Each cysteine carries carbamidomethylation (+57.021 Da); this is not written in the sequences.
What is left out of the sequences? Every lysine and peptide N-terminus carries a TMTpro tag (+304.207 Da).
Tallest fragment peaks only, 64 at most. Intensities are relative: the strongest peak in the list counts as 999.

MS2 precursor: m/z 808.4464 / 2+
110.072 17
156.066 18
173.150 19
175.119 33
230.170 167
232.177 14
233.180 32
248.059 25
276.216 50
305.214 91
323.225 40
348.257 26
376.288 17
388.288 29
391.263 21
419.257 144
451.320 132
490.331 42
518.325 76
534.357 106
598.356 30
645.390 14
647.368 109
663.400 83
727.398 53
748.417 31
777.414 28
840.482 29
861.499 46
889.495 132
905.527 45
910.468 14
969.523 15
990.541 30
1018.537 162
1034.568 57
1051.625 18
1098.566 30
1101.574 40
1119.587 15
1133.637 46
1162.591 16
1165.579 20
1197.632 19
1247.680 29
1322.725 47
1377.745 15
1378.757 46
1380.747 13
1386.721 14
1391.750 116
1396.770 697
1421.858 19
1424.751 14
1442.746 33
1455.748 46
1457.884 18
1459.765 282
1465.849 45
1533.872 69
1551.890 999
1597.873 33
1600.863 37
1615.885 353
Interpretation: NVEEIEM(+15.99)K, probability 0.99
Chemical formula: C57[13C]14H120N12[15N]4O23S
Bond coverage: 7 of 7
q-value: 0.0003
From protein: Perilipin (LOC103068007, A0A9F2WB72)
Organism: Python bivittatus
Measured neutral mass: 1614.878 Da
Fragment ions: y1 (451.320) | y2 (598.356) | y3 (727.398) | y4 (840.482) | y5 (969.523) | y6 (1098.566) | y7 (1197.632) | b1 (419.257) | b2 (518.325) | b3 (647.368) | b5 (889.495) | b6 (1018.537) | b7 (1165.579) | y2-CH4SO (534.357) | y3-CH4SO (663.400) | y5-CH4SO (905.527) | y6-CH4SO (1034.568) | y7-CH4SO (1133.637) | b7-CH4SO (1101.574) | a1 (391.263) | a2 (490.331) | a5 (861.499) | a6 (990.541) | p (1615.885) | intact tag (305.214)

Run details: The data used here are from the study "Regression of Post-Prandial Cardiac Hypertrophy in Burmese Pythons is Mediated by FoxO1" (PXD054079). The sample derives from Python bivittatus. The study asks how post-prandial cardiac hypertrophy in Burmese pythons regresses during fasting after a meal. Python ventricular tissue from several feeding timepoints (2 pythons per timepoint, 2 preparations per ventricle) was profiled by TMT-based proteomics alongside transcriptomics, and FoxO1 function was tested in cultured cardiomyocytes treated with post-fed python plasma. Experimental condition: material: heart ventricle tissue; mixed: pooled feeding timepoints (TMT multiplex). Protein digestion was performed with trypsin. The data come from Q Exactive HF-X. Fragment peaks have been charge-reduced to 1+ wherever their charge could be determined.